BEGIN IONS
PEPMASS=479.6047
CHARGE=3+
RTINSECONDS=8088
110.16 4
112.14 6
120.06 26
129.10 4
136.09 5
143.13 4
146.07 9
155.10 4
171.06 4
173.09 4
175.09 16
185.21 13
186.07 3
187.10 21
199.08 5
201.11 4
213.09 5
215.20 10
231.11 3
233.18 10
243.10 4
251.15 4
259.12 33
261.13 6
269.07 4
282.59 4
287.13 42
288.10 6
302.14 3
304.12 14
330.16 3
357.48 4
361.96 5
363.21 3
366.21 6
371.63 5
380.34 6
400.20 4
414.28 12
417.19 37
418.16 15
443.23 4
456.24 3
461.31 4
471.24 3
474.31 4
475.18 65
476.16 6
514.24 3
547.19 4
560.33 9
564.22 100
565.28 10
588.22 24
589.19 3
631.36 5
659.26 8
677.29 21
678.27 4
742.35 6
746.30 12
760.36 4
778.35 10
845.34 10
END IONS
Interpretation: no peptide assigned
Neutral mass: 1435.792 Da

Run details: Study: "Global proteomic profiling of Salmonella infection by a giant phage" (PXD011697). Organism(s): Salmonella phage SPN3US. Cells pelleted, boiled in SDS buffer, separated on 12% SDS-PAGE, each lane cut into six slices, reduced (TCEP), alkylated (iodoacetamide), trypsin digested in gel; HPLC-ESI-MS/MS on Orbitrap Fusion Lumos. Conditions of this sample: material: cells; medium: M9CA medium with glucose. Digestion was done with trypsin. MS instrument: Orbitrap Fusion Lumos. Expect fragment mass errors of up to 0.5 m/z.